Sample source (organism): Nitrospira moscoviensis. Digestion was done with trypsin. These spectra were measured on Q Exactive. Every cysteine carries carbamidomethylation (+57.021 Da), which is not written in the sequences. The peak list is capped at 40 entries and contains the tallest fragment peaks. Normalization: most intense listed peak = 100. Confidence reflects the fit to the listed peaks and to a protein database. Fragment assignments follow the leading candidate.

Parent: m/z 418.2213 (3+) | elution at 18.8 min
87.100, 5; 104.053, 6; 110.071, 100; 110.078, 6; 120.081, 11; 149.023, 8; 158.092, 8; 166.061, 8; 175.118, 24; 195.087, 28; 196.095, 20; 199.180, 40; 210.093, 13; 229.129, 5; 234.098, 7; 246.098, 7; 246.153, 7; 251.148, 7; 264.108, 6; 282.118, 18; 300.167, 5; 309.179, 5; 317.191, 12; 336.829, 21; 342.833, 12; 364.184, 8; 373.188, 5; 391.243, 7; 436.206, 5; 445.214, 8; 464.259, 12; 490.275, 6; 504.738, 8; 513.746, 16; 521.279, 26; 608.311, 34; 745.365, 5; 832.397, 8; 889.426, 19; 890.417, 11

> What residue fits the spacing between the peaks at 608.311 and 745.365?
With a residue mass of 137.059, histidine (H) matches the gap of 137.054.

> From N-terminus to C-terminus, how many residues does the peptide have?
Length: 12 residues.

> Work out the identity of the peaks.
- imm H, 110.071
- a2, 199.180
- y6, 608.311
- internal-HG, 195.087
- y5, 521.279
- y1, 175.118
- y9, 889.426
- internal-HGS, 282.118
- y10^2+, 513.746
- y4, 464.259
- y3, 317.191
- y10^3+, 342.833
- imm F, 120.081
- y7-H2O^2+, 364.184
- y9^2+, 445.214
- y8, 832.397
- y1-NH3, 158.092
- y10-H2O^2+, 504.738
- internal-IH, 251.148
- y2, 246.153
- internal-HGS-H2O, 264.108
- b5-H2O, 490.275
- y3-NH3, 300.167
- y7, 745.365
- y2-NH3, 229.129
- y9-H2O^2+, 436.206
- y7^2+, 373.188

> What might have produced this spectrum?
LIHGSHSGFAAR (0.99)